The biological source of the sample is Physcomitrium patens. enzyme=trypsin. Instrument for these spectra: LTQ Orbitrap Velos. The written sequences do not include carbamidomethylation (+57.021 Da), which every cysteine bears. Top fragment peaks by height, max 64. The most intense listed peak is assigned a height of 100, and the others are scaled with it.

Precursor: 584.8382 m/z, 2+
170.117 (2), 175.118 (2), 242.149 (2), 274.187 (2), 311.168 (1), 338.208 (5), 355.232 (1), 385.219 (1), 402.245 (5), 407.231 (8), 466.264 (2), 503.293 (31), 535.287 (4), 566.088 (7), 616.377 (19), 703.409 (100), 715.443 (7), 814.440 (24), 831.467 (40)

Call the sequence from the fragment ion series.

Given a precursor m/z of 584.8382 and a charge of 2+, the neutral mass equals 1167.662 Da.

y ladder, read from the C-terminal end, beginning with water plus a proton (19.018):
y1 175.118: +156.100 = R
y2 274.187: +99.069 = V
y3 402.245: +128.058 = Q
y4 503.293: +101.048 = T
y5 616.377: +113.084 = L/I
y6 703.409: +87.032 = S
y7 831.467: +128.058 = Q
Whole peptide (MH+) minus the last y ion: 337.20 = a gap that this step does not resolve

From the N-terminus, the b series, with one proton (1.007) as its origin:
b? 338.208: +337.201 = a gap that this step does not resolve
b? 466.264: +128.056 = Q

That gives (337.201 Da)QSLTQVR; these steps do not settle the rest. Leu and Ile weigh the same, so both are written L.

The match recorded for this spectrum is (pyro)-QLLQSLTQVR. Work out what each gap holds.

337.201 Da is (pyro)-QLL, whose residues add up to 337.200.
Its calculated mass is 1167.661 Da, and the precursor gives 1167.662.

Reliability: 99%
Ions assigned: y1 at 175.118, LQ internal at 242.149, y2 at 274.187, b3 at 338.208, LLQ internal at 355.232, y3-NH3 at 385.219, y3 at 402.245, y7-H2O++ at 407.231, b4 at 466.264, y4 at 503.293, b5-H2O at 535.287, y5 at 616.377, y6 at 703.409, y7-NH3 at 814.440, y7 at 831.467